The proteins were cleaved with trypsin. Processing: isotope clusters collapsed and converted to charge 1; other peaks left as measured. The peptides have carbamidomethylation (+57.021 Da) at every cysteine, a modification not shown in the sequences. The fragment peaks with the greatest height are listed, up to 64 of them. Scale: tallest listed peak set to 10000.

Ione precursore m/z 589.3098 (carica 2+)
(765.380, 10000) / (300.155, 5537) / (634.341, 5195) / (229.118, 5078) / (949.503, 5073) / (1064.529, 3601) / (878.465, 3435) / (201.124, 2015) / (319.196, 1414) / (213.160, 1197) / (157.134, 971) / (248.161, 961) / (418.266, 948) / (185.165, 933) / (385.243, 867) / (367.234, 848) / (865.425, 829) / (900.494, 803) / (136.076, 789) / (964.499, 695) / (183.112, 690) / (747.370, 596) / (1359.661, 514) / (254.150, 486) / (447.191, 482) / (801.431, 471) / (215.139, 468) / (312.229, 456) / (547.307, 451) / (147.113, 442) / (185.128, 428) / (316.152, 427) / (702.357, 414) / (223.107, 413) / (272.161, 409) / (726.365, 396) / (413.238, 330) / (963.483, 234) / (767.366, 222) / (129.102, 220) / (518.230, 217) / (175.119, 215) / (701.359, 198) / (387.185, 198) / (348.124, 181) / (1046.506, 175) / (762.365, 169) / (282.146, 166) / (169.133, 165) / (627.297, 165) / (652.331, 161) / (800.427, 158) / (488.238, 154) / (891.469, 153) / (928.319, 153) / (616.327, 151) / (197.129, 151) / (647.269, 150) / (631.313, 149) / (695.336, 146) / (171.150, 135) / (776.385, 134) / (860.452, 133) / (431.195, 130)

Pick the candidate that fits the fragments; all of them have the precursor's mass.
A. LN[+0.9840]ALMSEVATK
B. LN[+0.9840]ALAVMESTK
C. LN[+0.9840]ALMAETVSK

Option A. b and y ions matched in the spectrum: 14 for A, 9 for B and 9 for C.

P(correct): 99%
Peak identities:
147.113 → y(1) +K
248.161 → y(2) +T
319.196 → y(3) +A
418.266 → y(4) +V
547.307 → y(5) +E
634.341 → y(6) +S
765.380 → y(7) +M
878.465 → y(8) +L
949.503 → y(9) +A
1064.529 → y(10) +N[+0.9840]
229.118 → b(2) +LN[+0.9840]
300.155 → b(3) +A
413.238 → b(4) +L
631.313 → b(6) +MS
129.102 → y(1)-H2O
616.327 → y(6)-H2O
747.370 → y(7)-H2O
860.452 → y(8)-H2O
282.146 → b(3)-H2O
201.124 → a(2)
272.161 → a(3)
385.243 → a(4)
157.134 → AL-CO internal
185.128 → AL internal
316.152 → SEV internal
348.124 → MSE internal
387.185 → SEVA internal
431.195 → N[+0.9840]ALM internal
447.191 → MSEV internal